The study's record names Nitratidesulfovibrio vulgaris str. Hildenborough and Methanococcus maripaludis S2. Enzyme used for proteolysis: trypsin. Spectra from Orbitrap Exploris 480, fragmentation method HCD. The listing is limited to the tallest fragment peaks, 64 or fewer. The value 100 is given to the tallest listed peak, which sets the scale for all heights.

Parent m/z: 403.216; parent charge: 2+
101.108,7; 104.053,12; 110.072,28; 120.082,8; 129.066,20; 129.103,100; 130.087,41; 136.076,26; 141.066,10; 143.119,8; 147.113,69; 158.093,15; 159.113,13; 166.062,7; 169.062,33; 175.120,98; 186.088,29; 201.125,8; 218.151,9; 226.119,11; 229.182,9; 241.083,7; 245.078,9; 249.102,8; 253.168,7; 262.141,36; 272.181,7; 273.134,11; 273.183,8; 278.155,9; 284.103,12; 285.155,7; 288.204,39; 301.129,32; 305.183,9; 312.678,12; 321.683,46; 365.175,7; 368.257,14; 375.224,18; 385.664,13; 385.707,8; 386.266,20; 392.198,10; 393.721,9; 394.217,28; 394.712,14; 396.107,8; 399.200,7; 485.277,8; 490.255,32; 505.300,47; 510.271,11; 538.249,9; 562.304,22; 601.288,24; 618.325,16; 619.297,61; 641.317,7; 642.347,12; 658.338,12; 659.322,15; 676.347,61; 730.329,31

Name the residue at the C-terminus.
K, that is, lysine.

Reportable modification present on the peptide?
No, there is none to report.

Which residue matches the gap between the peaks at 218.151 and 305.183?
The distance between the peaks is 87.032, which fits the residue mass of serine (S), 87.032.

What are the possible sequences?
YHSLSAK
Confidence: near certain

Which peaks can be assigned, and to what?
imm(K) (101.108) | imm(H) (110.072) | y1-H2O (129.103) | y1-NH3 (130.087) | imm(Y) (136.076) | y1 (147.113) | y2-NH3 (201.125) | y2 (218.151) | a2 (273.134) | b2 (301.129) | y3 (305.183) | y6-H2O 2+ (312.678) | y6 2+ (321.683) | y5 (505.300) | b6 (659.322)